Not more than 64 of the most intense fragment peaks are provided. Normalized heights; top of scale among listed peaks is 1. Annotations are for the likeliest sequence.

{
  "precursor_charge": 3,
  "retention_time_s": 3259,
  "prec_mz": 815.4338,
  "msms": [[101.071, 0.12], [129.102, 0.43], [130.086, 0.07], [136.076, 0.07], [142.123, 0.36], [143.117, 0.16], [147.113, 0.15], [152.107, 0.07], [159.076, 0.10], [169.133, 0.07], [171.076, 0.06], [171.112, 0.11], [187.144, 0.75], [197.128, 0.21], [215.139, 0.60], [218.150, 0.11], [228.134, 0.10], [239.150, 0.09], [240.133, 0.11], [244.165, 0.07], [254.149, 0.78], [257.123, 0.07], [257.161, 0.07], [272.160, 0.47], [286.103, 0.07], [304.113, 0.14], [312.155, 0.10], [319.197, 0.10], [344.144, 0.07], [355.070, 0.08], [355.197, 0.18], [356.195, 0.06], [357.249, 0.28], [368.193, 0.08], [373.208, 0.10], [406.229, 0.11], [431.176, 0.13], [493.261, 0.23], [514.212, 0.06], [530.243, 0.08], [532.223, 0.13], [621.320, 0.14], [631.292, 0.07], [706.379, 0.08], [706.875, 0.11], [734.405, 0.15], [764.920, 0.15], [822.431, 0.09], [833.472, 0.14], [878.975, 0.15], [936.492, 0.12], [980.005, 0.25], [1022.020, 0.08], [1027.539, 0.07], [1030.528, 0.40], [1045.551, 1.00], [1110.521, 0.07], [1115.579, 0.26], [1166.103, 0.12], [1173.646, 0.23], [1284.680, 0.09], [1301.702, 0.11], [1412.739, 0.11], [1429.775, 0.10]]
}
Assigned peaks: 101.071 -> Q immonium | 129.102 -> y1-H2O+ | 130.086 -> y1-NH3+ | 143.117 -> internal-GL-CO | 147.113 -> y1+ | 159.076 -> internal-TG | 171.112 -> internal-GL | 187.144 -> a2+ | 197.128 -> b2-H2O+ | 215.139 -> b2+ | 218.150 -> y2+ | 228.134 -> internal-VQ | 244.165 -> a3+ | 254.149 -> b3-H2O+ | 257.123 -> internal-QQ | 257.161 -> internal-QK | 272.160 -> b3+ | 286.103 -> internal-TSD-H2O | 304.113 -> internal-TSD | 312.155 -> internal-PDV | 319.197 -> y3+ | 344.144 -> internal-DLD | 356.195 -> internal-VQQ | 373.208 -> internal-TGLT | 406.229 -> y4+ | 431.176 -> internal-SDLD | 493.261 -> y5+ | 621.320 -> y6+ | 706.379 -> y13-H2O++ | 706.875 -> y13-NH3++ | 734.405 -> y7+ | 764.920 -> y14++ | 822.431 -> y15++ | 833.472 -> y8+ | 878.975 -> y16++ | 936.492 -> y17++ | 980.005 -> y18++ | 1022.020 -> y19-NH3++ | 1027.539 -> y10-H2O+ | 1030.528 -> y19++ | 1045.551 -> y10+ | 1115.579 -> y21++ | 1166.103 -> y22++ | 1173.646 -> y11+ | 1284.680 -> y12-NH3+ | 1301.702 -> y12+ | 1412.739 -> y13-NH3+ | 1429.775 -> y13+
Proposed peptide: ITGLTSDLDVQQKPDVLQSSTAK (confidence 99%)
Modifications: none; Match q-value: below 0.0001; Residues the ladder does not order: P14-D15

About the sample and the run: Sampled organism(s): Drosophila melanogaster. Digestion of the proteins employed trypsin. The peptide ions were fragmented by HCD; the mass spectrometer was Q Exactive.